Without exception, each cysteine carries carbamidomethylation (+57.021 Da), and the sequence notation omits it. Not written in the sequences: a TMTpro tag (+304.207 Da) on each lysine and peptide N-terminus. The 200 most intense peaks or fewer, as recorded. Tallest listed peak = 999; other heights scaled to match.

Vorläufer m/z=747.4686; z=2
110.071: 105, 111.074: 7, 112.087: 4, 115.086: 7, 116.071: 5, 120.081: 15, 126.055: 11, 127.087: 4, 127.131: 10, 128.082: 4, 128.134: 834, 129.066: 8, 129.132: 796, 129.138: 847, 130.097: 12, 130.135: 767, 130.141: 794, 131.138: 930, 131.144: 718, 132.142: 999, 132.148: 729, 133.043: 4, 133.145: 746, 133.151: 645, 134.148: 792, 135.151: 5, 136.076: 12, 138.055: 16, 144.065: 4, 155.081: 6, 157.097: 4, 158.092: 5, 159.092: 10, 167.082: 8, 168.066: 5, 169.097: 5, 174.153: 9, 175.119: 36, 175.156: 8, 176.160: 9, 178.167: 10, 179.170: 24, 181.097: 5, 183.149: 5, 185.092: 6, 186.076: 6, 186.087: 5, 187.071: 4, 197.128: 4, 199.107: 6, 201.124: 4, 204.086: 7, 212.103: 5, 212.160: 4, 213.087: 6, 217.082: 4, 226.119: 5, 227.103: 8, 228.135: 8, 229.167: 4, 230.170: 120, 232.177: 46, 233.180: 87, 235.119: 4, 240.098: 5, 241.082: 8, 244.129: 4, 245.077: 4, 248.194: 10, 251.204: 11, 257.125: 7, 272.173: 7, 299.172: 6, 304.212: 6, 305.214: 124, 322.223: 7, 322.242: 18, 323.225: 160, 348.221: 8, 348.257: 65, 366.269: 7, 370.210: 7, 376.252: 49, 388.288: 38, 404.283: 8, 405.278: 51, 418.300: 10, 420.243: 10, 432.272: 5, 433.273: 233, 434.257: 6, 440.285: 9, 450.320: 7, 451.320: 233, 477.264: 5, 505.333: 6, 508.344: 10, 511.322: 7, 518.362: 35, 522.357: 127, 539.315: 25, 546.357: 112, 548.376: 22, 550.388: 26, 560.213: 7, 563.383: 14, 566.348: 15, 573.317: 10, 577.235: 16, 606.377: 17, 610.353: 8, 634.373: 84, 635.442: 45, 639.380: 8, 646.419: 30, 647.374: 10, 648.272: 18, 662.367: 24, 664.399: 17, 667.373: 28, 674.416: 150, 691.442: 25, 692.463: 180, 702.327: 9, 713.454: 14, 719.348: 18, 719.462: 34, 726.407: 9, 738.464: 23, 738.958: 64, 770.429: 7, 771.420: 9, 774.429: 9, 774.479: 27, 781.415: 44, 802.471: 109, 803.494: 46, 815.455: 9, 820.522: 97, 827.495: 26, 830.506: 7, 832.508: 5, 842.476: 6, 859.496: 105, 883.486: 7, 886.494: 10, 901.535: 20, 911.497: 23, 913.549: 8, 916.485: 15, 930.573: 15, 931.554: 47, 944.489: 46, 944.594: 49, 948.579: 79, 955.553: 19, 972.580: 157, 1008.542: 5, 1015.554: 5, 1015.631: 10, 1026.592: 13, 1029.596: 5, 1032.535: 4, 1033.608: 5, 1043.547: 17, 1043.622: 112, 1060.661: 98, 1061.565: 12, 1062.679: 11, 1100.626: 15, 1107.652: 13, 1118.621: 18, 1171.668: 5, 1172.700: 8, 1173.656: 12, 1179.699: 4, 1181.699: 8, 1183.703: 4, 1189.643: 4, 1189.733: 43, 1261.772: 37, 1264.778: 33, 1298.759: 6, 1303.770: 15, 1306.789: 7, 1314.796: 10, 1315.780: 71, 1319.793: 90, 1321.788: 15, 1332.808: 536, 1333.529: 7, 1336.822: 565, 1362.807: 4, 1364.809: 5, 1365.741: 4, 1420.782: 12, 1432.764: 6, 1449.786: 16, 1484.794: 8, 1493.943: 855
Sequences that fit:
1) QLQQGLAK - 99%
Modifications: only the fixed ones
Calculated mass: 1492.9223 Da
Share of listed intensity explained: 72%
Cleavages seen: 7 of 7
Order taken from the database: none
Assignments: {"127.131": "tag reporter", "128.134": "tag reporter", "129.132": "tag reporter", "129.138": "tag reporter", "130.135": "tag reporter", "130.141": "tag reporter", "131.138": "tag reporter", "131.144": "tag reporter", "132.142": "tag reporter", "132.148": "tag reporter", "133.145": "tag reporter", "133.151": "tag reporter", "134.148": "tag reporter", "135.151": "tag reporter", "299.172": "int QGL", "305.214": "intact tag", "370.210": "int LQQ", "405.278": "a1", "433.273": "b1", "451.320": "y1", "505.333": "y2-NH3", "518.362": "a2", "522.357": "y2", "546.357": "b2", "635.442": "y3", "646.419": "a3", "674.416": "b3", "692.463": "y4", "738.464": "precursor-H2O++", "738.958": "precursor-NH3++", "774.479": "a4", "802.471": "b4", "803.494": "y5-NH3", "820.522": "y5", "842.476": "b5-NH3", "859.496": "b5", "931.554": "y6-NH3", "948.579": "y6", "955.553": "b6-NH3", "972.580": "b6", "1026.592": "b7-NH3", "1043.622": "b7"}

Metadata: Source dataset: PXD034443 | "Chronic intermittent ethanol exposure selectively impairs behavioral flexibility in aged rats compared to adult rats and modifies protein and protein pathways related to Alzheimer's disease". Sample origin: Rattus norvegicus. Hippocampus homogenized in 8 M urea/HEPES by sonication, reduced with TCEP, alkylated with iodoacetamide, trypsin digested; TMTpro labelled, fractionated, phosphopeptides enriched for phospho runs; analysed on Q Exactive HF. The sample: material: hippocampus; time: aged (70 weeks old at start); tmt mix: ethanol gavage and water gavage rats; fraction: 10. Protease for the digest: trypsin. The instrument was Q Exactive HF.